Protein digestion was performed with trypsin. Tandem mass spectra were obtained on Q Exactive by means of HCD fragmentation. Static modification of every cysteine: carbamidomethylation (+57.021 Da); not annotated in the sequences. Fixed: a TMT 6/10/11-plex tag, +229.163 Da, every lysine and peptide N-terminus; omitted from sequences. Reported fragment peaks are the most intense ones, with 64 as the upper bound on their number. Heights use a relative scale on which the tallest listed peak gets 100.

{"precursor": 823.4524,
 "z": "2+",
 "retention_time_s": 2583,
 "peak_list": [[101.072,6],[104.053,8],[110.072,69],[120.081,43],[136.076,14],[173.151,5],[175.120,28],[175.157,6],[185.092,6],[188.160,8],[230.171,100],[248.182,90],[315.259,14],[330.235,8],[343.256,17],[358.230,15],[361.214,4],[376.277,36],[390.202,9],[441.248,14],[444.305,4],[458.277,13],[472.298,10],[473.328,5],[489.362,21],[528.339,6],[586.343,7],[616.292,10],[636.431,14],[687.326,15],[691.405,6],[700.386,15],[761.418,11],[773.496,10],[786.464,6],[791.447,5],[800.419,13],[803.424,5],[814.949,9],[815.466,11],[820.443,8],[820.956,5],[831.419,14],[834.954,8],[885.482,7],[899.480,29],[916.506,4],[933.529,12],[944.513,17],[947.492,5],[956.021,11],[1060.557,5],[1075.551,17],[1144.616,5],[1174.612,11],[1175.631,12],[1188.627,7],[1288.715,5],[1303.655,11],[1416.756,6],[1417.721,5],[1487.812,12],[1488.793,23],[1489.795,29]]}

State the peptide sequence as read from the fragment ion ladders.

The precursor is at m/z 823.4524, its charge is 2+, and its neutral mass is 1644.890 Da.

y fragments, read from the C-terminus, starting with one water and one proton (19.018):
y1 175.120: +156.102 = R
y? 458.277: +283.157 = a gap (residues unknown)
y? 1174.612: +716.335 = a gap (residues unknown)
y? 1303.655: +129.043 = E
From the last y ion to the intact peptide (MH+): 342.24 = L/I with the terminal +229.16

b ladder as read from the N-terminus, with a proton (1.007) as the base:
b1 343.256: +342.249 = L/I with the terminal +229.16
b2 472.298: +129.042 = E
b3 586.343: +114.045 = N
b4 700.386: +114.043 = N
b5 831.419: +131.033 = M
b6 944.513: +113.094 = L/I
b7 1075.551: +131.038 = M
b8 1188.627: +113.076 = L/I

From these steps alone: LENNMLML{283.157}R. Mass does not tell L from I, so L stands for either.

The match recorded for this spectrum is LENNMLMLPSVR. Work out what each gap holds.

283.157 Da is PSV, whose residues add up to 283.153.
Calculated mass 1644.889 Da; observed 1644.890 Da.

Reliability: 0.99
Fragment assignments:
104.053 → M immonium
175.120 → y1
230.171 → tag ion
315.259 → a1
343.256 → b1
441.248 → y4-NH3
444.305 → a2
458.277 → y4
472.298 → b2
586.343 → b3
700.386 → b4
814.949 → parent-NH3^2
831.419 → b5
944.513 → b6
1075.551 → b7
1174.612 → y10
1188.627 → b8
1303.655 → y11